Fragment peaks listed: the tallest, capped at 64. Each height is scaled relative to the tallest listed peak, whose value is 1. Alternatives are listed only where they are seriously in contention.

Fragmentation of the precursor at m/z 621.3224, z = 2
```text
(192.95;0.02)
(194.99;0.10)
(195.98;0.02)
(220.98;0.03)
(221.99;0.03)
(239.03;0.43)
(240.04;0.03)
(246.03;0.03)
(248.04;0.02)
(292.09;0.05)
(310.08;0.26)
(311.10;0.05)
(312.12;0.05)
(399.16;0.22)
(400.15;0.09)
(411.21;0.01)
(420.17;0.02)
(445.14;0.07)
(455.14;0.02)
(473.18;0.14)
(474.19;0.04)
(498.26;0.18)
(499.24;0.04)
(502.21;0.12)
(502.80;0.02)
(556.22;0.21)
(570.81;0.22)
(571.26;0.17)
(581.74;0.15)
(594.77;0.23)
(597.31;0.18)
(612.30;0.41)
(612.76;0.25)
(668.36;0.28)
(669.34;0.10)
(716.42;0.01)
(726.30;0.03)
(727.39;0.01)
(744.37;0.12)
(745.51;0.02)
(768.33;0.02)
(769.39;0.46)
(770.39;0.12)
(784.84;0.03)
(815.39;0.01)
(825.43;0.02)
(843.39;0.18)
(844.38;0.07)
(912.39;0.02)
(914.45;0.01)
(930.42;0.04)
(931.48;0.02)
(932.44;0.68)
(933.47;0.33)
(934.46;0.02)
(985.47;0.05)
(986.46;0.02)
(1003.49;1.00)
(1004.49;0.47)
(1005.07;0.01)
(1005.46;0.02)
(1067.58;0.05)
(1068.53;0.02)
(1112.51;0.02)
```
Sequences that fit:
#1 THAYTAVVSHR	very strong
Modifications: none
Calculated monoisotopic mass: 1240.6313 Da
Precursor mass error: -0.8 ppm
Explained intensity: 83%
Backbone bonds with an ion: 10 of 10
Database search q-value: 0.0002
Organism: Acidithiobacillus caldus
Observed mass: 1240.630 Da
Interpreted peaks: 220.98 b2-18 | 239.03 b2 | 292.09 b3-18 | 310.08 b3 | 312.12 y2 | 399.16 y3 | 445.14 a4 | 455.14 b4-18 | 473.18 b4 | 474.19 b4 isotope | 498.26 y4 | 499.24 y4 isotope | 502.21 y9(2+) | 556.22 b5-18 | 570.81 y10(2+) | 597.31 y5 | 612.30 p-18(2+) | 668.36 y6 | 669.34 y6 isotope | 726.30 b7-18 | 727.39 b7-18 isotope | 744.37 b7 | 745.51 b7 isotope | 769.39 y7 | 770.39 y7 isotope | 825.43 b8-18 | 843.39 b8 | 844.38 b8 isotope | 912.39 b9-18 | 914.45 y8-18 | 930.42 b9 | 931.48 b9 isotope | 932.44 y8 | 933.47 y8 isotope | 985.47 y9-18 | 1003.49 y9 | 1004.49 y9 isotope | 1067.58 b10 | 1068.53 b10 isotope

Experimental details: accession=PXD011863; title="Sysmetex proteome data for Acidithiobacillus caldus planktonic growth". In terms of species, the sample is from Acidithiobacillus caldus. Sample conditions: material: planktonic cells. Enzyme: trypsin. Instrument | LTQ Orbitrap Elite. Expect fragment mass errors of up to 0.5 m/z.